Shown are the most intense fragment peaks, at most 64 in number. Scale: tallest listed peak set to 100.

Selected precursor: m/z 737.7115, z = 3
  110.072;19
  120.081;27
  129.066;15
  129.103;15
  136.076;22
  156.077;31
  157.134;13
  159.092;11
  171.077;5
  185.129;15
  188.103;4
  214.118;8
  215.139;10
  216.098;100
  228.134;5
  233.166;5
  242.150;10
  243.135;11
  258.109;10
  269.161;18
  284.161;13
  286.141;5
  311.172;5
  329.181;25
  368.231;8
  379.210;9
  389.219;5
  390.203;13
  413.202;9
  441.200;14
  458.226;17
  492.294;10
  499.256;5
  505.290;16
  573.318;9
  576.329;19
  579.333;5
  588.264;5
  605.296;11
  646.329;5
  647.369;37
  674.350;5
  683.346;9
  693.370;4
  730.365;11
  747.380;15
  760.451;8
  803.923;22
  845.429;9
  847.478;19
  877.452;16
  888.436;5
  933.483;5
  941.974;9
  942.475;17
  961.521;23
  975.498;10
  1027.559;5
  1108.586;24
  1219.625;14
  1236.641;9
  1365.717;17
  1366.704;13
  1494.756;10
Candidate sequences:
1. TNLEFLQEQFNSIAAHVLH (99%)
Mods: none
Elemental formula: C100H151N27O30
Calculated monoisotopic mass: 2210.1120 Da
Precursor error: +0.3 ppm
Matched intensity: 76%
Backbone bonds with an ion: 17 of 18
Order taken from the database: T1-N2
Peak annotations:
  110.072;19 [immonium H]
  120.081;27 [immonium F]
  129.066;15 [?]
  129.103;15 [?]
  136.076;22 [?]
  156.077;31 [y1]
  157.134;13 [internal-IA-CO]
  159.092;11 [?]
  171.077;5 [?]
  185.129;15 [internal-IA]
  188.103;4 [a2]
  214.118;8 [?]
  215.139;10 [internal-LE-CO]
  216.098;100 [b2]
  228.134;5 [internal-NL]
  233.166;5 [?]
  242.150;10 [internal-LQ]
  243.135;11 [internal-LE]
  258.109;10 [internal-QE]
  269.161;18 [y2]
  284.161;13 [?]
  286.141;5 [?]
  311.172;5 [b3-H2O]
  329.181;25 [b3]
  368.231;8 [y3]
  379.210;9 [internal-AAHV]
  389.219;5 [internal-FLQ]
  390.203;13 [internal-LEF]
  413.202;9 [?]
  441.200;14 [b4-NH3]
  458.226;17 [b4]
  492.294;10 [?]
  499.256;5 [internal-LQEQ]
  505.290;16 [y4]
  573.318;9 [?]
  576.329;19 [y5]
  579.333;5 [?]
  588.264;5 [b5-NH3]
  605.296;11 [b5]
  646.329;5 [?]
  647.369;37 [y6]
  674.350;5 [y12-H2O^2+]
  683.346;9 [y12^2+]
  693.370;4 [?]
  730.365;11 [?]
  747.380;15 [y13^2+]
  760.451;8 [y7]
  803.923;22 [y14^2+]
  845.429;9 [?]
  847.478;19 [y8]
  877.452;16 [y15^2+]
  888.436;5 [?]
  933.483;5 [?]
  941.974;9 [y16^2+]
  942.475;17 [y16^2+ 13C]
  961.521;23 [y9]
  975.498;10 [?]
  1027.559;5 [?]
  1108.586;24 [y10]
  1219.625;14 [y11-NH3]
  1236.641;9 [y11]
  1365.717;17 [y12]
  1366.704;13 [?]
  1494.756;10 [?]

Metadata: In terms of species, the sample is from Homo sapiens. Dissociation method: HCD.